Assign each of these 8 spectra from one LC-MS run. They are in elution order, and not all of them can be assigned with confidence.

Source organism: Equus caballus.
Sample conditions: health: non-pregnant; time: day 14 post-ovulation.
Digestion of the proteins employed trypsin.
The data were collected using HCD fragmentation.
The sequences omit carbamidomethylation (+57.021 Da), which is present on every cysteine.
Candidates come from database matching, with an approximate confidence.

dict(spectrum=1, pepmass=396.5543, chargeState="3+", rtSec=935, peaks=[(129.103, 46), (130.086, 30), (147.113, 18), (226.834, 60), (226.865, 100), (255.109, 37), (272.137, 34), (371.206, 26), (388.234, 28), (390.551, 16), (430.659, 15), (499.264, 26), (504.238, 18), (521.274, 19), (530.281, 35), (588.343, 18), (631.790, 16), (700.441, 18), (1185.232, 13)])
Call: DRVQTTRPSK
ID confidence: 0.99
Alternatives: none close
Elemental formula: C48H86N18O17
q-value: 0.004
Residues whose order the peaks leave open: D1-R2, T6-S9
Marked peaks: 129.103: y(1)-H2O | 130.086: y(1)-NH3 | 147.113: y(1) | 255.109: b(2)-NH3 | 272.137: b(2) | 371.206: b(3) | 390.551: precursor-H2O^3+ | 499.264: b(4) | 521.274: b(9)^2+ | 588.343: y(5)

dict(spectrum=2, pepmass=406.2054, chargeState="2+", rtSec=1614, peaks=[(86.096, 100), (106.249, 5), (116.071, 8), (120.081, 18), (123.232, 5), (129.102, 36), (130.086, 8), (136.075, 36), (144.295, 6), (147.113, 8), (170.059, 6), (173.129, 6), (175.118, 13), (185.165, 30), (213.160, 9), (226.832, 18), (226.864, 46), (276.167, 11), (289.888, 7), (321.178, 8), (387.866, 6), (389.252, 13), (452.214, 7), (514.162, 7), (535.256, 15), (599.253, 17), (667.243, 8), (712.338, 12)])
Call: VLM(+15.99)MSSK
ID confidence: 0.85
Alternatives: VLMM(+15.99)SSK, 0.10
Localization is not certain.
Elemental formula: C33H62N8O11S2
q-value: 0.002
Residues whose order the peaks leave open: none
Marked peaks (first sequence): 86.096: imm(L/I) | 129.102: y(1)-H2O | 130.086: y(1)-NH3 | 147.113: y(1) | 185.165: a(2) | 213.160: b(2) | 321.178: y(3) | 452.214: y(4) | 535.256: y(5)-CH4SO | 599.253: y(5) | 712.338: y(6)

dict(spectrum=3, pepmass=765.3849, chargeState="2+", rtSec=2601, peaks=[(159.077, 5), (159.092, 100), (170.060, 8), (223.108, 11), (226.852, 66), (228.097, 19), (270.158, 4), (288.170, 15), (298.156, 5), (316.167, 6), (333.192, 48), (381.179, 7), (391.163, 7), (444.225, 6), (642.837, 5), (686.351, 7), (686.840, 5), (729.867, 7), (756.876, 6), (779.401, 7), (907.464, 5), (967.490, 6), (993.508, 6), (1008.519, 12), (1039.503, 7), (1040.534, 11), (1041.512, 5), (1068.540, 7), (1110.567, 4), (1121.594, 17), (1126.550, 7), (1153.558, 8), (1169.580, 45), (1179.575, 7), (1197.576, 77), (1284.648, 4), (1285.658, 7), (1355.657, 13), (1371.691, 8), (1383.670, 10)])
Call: ASSYLTRTSTEWK
ID confidence: 0.99
Alternatives: none close
Elemental formula: C67H104N18O23
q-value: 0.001
Residues whose order the peaks leave open: T8-S9
Marked peaks: 159.077: b(2) | 159.092: imm(W) | 228.097: b(3)-H2O | 316.167: y(2)-NH3 | 333.192: y(2) | 391.163: b(4)-H2O | 444.225: y(3)-H2O | 642.837: y(10)^2+ | 686.351: y(11)^2+ | 729.867: y(12)^2+ | 756.876: precursor-NH3^2+ | 779.401: b(7) | 907.464: y(7) | 967.490: b(9) | 1008.519: y(8) | 1040.534: a(10) | 1068.540: b(10) | 1121.594: y(9) | 1169.580: a(11) | 1179.575: b(11)-H2O | 1197.576: b(11) | 1284.648: y(10) | 1355.657: a(12) | 1371.691: y(11) | 1383.670: b(12)

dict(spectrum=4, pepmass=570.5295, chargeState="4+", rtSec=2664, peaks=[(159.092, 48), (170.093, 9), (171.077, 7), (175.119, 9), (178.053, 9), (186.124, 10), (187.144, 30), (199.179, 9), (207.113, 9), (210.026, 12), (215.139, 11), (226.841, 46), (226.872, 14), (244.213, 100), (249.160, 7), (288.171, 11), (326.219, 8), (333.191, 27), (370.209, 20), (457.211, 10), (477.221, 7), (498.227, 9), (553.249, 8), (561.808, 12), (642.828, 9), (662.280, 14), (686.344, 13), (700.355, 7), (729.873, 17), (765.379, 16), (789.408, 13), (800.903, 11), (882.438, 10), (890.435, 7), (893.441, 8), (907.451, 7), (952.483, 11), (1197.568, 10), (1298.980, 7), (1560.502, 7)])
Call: QSN(+0.98)GKYAASSYLTRTSTEWK
ID confidence: 0.90
Alternatives: none close
Elemental formula: C99H151N27O35
Residues whose order the peaks leave open: Q1-K5, Y11-T13, R14-E18, W19-K20
Marked peaks: 159.092: imm(W) | 333.191: y(2) | 498.227: b(10)^2+ | 642.828: y(10)^2+ | 662.280: b(6)-NH3 | 686.344: y(11)^2+ | 729.873: y(12)^2+ | 765.379: y(13)^2+ | 800.903: y(14)^2+ | 882.438: y(15)^2+ | 890.435: y(7)-NH3 | 907.451: y(7)

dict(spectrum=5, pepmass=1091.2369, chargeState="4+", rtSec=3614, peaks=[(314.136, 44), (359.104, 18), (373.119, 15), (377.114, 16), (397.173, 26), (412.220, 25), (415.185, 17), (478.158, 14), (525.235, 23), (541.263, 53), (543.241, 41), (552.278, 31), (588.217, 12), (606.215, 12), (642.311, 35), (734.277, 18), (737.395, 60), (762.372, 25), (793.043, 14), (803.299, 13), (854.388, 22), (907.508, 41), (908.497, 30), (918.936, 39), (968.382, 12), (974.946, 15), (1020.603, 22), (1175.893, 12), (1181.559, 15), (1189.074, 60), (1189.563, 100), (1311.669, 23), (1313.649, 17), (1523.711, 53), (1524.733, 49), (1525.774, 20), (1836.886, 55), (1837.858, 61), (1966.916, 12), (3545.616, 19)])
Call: CSETQQSFSNSSPTDTQVPSVQEPSEPDCMLGIGKGYQGK selected as M+1
ID confidence: 0.75
Alternatives: CSETQQSFSN(+0.98)SSPTDTQVPSVQEPSEPDCMLGIGKGYQGK, 0.10; something else, 0.15
Either deamidation, or the instrument picked a heavier isotope.
Marked peaks (first sequence): 314.136: int(PTD) | 359.104: b(3)-H2O | 373.119: int(PDC) | 377.114: b(3) | 412.220: int(QVPS) | 415.185: int(PTDT) | 478.158: b(4) | 541.263: int(PSVQE) | 543.241: int(PTDTQ) | 552.278: y(5) | 588.217: b(5)-H2O | 606.215: b(5) | 642.311: int(PTDTQV) | 734.277: b(6) | 737.395: y(7) | 762.372: y(14)^2+ | 793.043: y(22)^3+ | 803.299: b(7)-H2O | 907.508: y(9) | 918.936: y(17)^2+ | 968.382: b(8) | 974.946: y(18)-NH3^2+ | 1020.603: y(10) | 1189.074: y(22)^2+ | 1311.669: y(12) | 1523.711: y(14) | 1836.886: y(17)

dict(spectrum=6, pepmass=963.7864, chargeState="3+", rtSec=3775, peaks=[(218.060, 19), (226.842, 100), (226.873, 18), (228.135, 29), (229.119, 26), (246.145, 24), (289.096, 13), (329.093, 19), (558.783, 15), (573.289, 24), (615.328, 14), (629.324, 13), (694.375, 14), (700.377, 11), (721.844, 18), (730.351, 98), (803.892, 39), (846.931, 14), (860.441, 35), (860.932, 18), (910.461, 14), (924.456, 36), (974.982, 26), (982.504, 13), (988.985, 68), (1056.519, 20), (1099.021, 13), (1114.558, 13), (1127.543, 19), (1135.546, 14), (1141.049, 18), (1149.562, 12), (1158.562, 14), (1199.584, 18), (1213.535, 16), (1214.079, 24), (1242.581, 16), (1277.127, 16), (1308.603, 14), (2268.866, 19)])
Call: TTRQRAACAQLSDFLQEYGTQGCQV selected as M+1
ID confidence: 0.75
Alternatives: TTRQRAACAQLSDFLQEYGTQ(+0.98)GCQV, 0.15
Either deamidation, or the instrument picked a heavier isotope.
Marked peaks (first sequence): 218.060: int(GC) | 228.135: y(2)-H2O | 229.119: y(2)-NH3 | 246.145: y(2) | 289.096: int(CQ) | 629.324: b(11)^2+ | 721.844: b(13)-NH3^2+ | 730.351: b(13)^2+ | 803.892: b(14)^2+ | 860.441: b(15)^2+ | 924.456: b(16)^2+ | 988.985: b(17)^2+ | 1099.021: b(19)^2+ | 1127.543: b(10)-NH3 | 1141.049: b(20)-NH3^2+ | 1149.562: b(20)^2+

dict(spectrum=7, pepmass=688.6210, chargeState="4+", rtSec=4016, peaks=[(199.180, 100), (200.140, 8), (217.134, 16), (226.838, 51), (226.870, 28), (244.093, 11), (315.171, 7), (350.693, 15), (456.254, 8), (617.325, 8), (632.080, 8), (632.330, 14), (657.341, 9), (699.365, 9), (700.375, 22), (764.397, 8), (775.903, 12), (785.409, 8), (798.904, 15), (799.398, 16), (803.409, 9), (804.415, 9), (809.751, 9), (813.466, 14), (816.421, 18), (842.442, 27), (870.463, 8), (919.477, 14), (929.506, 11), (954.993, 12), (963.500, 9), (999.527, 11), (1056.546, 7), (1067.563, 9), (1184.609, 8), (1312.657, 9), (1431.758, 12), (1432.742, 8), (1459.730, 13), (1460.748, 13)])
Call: IIPFN(+0.98)RIAIGEGQQFHLGAAKQAGDV
ID confidence: 0.30
Alternatives: IIPFNRIAIGEGQQFHLGAAKQAGDV selected as M+1, 0.10; IIPFNRIAIGEGQQ(+0.98)FHLGAAKQAGDV, 0.10; IIPFNRIAIGEGQ(+0.98)QFHLGAAKQAGDV, 0.10; something else, 0.40
Either deamidation, or the instrument picked a heavier isotope.
Marked peaks (first sequence): 199.180: a(2) | 244.093: int(GEG) | 456.254: y(10)-H2O^2+ | 617.325: y(6) | 632.080: y(24)^4+ | 632.330: y(24)^4+ isotope | 700.375: int(PFN(+0.98)RIA) | 799.398: y(9)-NH3 | 816.421: y(9) | 842.442: y(24)^3+ | 929.506: y(10)

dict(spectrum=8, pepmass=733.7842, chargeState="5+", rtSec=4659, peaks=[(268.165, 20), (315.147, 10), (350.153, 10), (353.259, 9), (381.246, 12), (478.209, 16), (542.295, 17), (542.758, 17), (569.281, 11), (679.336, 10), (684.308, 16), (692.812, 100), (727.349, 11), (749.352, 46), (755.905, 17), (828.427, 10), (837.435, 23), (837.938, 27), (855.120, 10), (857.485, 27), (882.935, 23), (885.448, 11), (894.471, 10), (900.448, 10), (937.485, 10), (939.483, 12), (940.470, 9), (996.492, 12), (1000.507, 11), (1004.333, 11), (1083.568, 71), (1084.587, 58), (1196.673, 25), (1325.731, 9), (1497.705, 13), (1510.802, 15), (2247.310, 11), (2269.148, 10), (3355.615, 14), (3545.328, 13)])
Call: SCHTGLGRSAGWNIPIGLLYWQLPEPRESLQK selected as M+1
ID confidence: 0.90
Alternatives: none close
Elemental formula: C165H255N47O46S
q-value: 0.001
Residues whose order the peaks leave open: S1-N13, P15-G17, W21-Q22, P24-E25, P26-K32
Marked peaks: 268.165: int(PIG) | 315.147: int(WQ) | 350.153: int(YW) | 478.209: int(YWQ) | 542.295: y(9)^2+ | 692.812: b(13)^2+ | 749.352: b(14)^2+ | 755.905: y(12)^2+ | 828.427: y(13)-H2O^2+ | 837.435: y(13)^2+ | 837.938: y(13)^2+ isotope | 857.485: y(7) | 882.935: b(17)^2+ | 939.483: b(18)^2+ | 1196.673: y(10) | 1497.705: b(14) | 1510.802: y(12)